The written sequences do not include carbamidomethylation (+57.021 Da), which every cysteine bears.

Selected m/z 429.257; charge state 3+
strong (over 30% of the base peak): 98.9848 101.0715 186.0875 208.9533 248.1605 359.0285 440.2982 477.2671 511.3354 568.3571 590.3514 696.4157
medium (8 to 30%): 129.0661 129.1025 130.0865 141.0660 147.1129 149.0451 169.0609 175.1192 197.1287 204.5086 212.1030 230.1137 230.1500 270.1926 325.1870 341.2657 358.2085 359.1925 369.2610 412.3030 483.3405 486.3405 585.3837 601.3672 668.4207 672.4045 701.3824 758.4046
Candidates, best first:
  RLVAAGQLTQTK [secure]
Modified residues: none
Chemical formula: C55H100N18O17
Theoretical neutral mass: 1284.7514 Da
Explained intensity: 70%
Bonds covered: 9 of 11
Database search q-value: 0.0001
Neutral mass: 1284.749 Da
Residues the ladder does not order: R1-L2, T9-Q10
Assigned peaks:
| m/z | ion |
|---|---|
| 101.07 | Imm-Q |
| 129.07 | int. AG |
| 129.10 | y1-H2O |
| 130.09 | y1-NH3 |
| 147.11 | y1 |
| 186.09 | int. GQ |
| 212.10 | int. TQ-H2O |
| 230.11 | int. TQ |
| 230.15 | y2-H2O |
| 248.16 | y2 |
| 270.19 | b2 |
| 341.27 | a3 |
| 358.21 | y3-H2O |
| 359.19 | y3-NH3 |
| 369.26 | b3 |
| 412.30 | a4 |
| 440.30 | b4 |
| 477.27 | y4 |
| 483.34 | a5 |
| 511.34 | b5 |
| 568.36 | b6 |
| 590.35 | y5 |
| 668.42 | a7 |
| 696.42 | b7 |
| 701.38 | y6-NH3 |
| 758.40 | y7-NH3 |

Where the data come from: The enzyme used for digestion was trypsin. The spectra were recorded on Q Exactive.